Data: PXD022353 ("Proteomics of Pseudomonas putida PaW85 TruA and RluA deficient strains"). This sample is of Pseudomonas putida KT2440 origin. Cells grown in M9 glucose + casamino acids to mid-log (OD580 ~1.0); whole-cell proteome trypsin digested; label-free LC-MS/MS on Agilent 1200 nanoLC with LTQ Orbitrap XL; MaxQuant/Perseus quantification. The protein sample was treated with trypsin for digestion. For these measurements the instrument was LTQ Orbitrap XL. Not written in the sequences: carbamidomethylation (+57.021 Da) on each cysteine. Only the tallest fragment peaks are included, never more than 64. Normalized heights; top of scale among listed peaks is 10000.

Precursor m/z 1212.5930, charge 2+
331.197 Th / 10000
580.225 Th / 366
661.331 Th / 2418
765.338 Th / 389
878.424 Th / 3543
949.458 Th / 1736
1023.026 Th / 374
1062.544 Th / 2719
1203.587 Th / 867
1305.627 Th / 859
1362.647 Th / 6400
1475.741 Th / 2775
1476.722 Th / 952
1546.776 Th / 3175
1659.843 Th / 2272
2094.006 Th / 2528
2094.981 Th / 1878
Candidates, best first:
- YTDAEGKLALGGTCLNVGCIPSK 0.90
PTMs: only the fixed ones
Error: -4.6 ppm
Intensity explained: 93%
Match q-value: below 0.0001
Precursor neutral mass: 2423.171 Da
Residues the ladder does not order: Y1-D3, A4-E5, G6-K7, G12-V17, G18-I20, P21-K23
Fragment ions: y3 331.197 | y13 1362.647 | b8 878.424 | y15 1546.776 | y14 1475.741 | b10 1062.544 | b20 2094.006 | y6 661.331 | y16 1659.843 | b9 949.458 | prec-18^2 1203.587 | y12 1305.627 | b7 765.338 | y20^2 1023.026 | b5 580.225